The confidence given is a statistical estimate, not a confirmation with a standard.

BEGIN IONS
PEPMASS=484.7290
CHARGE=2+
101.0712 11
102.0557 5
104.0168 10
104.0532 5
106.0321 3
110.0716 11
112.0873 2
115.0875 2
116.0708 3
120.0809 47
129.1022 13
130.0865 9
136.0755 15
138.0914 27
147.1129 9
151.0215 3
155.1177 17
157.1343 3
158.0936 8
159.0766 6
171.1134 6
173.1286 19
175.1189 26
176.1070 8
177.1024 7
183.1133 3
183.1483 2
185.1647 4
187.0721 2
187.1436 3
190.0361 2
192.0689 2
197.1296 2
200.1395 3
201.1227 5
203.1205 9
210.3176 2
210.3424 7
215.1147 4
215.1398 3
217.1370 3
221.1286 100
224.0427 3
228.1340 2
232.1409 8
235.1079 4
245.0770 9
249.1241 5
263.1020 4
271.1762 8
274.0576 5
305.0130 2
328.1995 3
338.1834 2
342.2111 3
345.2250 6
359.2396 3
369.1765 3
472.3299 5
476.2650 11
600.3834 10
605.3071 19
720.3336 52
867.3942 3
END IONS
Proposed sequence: TFDEMIGR (confidence 0.99)
Modified residues: none | Molecular formula: C41H65N11O14S | Calculated monoisotopic mass: 967.4433 Da | Cleavages seen: 6 of 7 | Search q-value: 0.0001 | Measured neutral mass: 967.443 Da | Order not shown by the fragments: T1-F2
Fragment assignments: 102.0557 = E immonium | 104.0532 = M immonium | 112.0873 = R-NH3 immonium | 120.0809 = F immonium | 158.0936 = y1-NH3 | 171.1134 = int(IG) | 175.1189 = y1 | 215.1147 = y2-NH3 | 221.1286 = a2 | 232.1409 = y2 | 235.1079 = int(FD-CO) | 245.0770 = int(DE) | 249.1241 = b2 | 263.1020 = int(FD) | 328.1995 = y3-NH3 | 345.2250 = y3 | 476.2650 = y4 | 605.3071 = y5 | 720.3336 = y6

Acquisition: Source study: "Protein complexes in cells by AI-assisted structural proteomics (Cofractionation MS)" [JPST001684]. The biological material was derived from Bacillus subtilis subsp. subtilis str. 168. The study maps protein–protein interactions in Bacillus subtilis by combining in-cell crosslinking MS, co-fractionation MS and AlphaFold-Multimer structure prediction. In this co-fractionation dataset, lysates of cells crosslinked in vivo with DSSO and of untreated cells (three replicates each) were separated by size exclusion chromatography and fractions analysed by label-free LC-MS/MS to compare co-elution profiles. The sample: strain: 168. Proteolytic enzyme: trypsin. Instrument of acquisition: Q Exactive.